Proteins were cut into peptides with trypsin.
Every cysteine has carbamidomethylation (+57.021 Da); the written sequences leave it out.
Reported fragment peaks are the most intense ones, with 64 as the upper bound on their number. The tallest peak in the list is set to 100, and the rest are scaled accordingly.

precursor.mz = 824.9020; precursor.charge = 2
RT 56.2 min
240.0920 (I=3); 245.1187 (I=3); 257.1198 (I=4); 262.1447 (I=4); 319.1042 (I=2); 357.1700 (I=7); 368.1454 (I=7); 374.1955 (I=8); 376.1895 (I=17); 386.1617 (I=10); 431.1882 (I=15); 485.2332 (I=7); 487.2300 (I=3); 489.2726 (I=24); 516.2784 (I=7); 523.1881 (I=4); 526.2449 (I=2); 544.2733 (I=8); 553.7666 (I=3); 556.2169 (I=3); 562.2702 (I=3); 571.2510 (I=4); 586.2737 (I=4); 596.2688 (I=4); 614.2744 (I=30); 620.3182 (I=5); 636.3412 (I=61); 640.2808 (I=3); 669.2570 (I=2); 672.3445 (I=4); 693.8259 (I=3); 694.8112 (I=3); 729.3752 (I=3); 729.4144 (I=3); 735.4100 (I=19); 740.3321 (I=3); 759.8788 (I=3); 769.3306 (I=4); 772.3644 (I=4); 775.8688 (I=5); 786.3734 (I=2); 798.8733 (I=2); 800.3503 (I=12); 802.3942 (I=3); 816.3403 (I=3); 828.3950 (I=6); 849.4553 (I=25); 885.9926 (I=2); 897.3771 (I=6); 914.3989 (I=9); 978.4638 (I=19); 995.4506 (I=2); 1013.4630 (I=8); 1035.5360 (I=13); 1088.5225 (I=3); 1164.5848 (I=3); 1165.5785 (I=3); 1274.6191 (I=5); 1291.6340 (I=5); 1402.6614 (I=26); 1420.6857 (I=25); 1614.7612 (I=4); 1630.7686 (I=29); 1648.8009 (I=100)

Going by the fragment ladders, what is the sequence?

The 2+ precursor ion, m/z 824.9020, has neutral mass 1647.789 Da.

In the y series, reading runs from the C-terminus and begins at water plus a proton (19.018):
y2 262.1447: +243.1269 = possibly D + K, or R + S
y3 376.1895: +114.0448 = N
y4 489.2726: +113.0831 = L/I
y5 636.3412: +147.0686 = F
y6 735.4100: +99.0688 = V
y7 849.4553: +114.0453 = N
y8 1035.5360: +186.0807 = W
y9 1164.5848: +129.0488 = E
y11 1420.6857: +256.1009 = a mass that would fit Q + Q
Last y ion to MH+: 228.11 = possibly D + L/I, or E + V, or M + P

b ladder from the N-terminus, baseline proton = 1.007:
b? 357.1700: +356.1627 = unidentified residues
b? 485.2332: +128.0632 = Q
b? 614.2744: +129.0412 = E
b? 800.3503: +186.0759 = W
b? 914.3989: +114.0486 = N
b? 1013.4630: +99.0641 = V

Joining the ladders at b 357.1700 and y 1420.6857: 128.05 = Q

From these steps alone: [gap 228.11]QQEWNVFLN[gap 243.1269]. Any L could be I.

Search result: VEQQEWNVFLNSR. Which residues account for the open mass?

228.11 Da is VE, whose residues add up to 228.111.
243.1269 Da is SR, whose residues add up to 243.133.
Its calculated mass is 1647.801 Da, and the precursor gives 1647.789.

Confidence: almost certain
Labelled peaks: 245.12 y2-NH3; 262.14 y2; 357.17 b3; 376.19 y3; 386.16 internal EQQ; 485.23 b4; 489.27 y4; 596.27 b5-H2O; 614.27 b5; 636.34 y5; 735.41 y6; 800.35 b6; 849.46 y7; 897.38 b7-NH3; 914.40 b7; 995.45 b8-H2O; 1013.46 b8; 1035.54 y8; 1164.58 y9; 1165.58 y9 iso1; 1274.62 y10-H2O; 1402.66 y11-H2O; 1420.69 y11; 1648.80 prec